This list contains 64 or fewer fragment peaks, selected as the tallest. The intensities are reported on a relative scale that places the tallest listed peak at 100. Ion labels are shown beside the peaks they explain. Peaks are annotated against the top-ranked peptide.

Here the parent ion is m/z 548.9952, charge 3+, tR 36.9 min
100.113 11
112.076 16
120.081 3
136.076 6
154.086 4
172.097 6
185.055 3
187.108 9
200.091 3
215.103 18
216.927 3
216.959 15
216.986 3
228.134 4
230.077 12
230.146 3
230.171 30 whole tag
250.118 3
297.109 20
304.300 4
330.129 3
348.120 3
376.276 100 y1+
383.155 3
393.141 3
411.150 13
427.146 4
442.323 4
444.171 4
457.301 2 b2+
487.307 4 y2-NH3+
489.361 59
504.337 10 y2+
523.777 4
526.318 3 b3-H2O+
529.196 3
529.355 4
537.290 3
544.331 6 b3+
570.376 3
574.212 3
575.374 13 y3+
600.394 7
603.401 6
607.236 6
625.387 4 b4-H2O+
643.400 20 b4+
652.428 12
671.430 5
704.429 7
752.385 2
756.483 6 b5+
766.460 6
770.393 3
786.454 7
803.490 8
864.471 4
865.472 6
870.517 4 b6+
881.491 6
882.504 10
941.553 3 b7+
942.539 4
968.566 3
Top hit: (tmt)-NLSVLNAEAQK(tmt) - 0.99
Modified residues: a TMT 6/10/11-plex tag on the N-terminus and a TMT 6/10/11-plex tag on K11
Formula: C66[13C]8H127N17[15N]2O22
Calculated mass: 1643.9612 Da
Mass error: +1.6 ppm
Backbone bonds with an ion: 9 of 10

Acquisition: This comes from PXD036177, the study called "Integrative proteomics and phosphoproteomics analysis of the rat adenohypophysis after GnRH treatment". The sample is from Rattus norvegicus. Enzymatic digestion was performed using trypsin. Instrument: Q Exactive HF; fragmentation: HCD.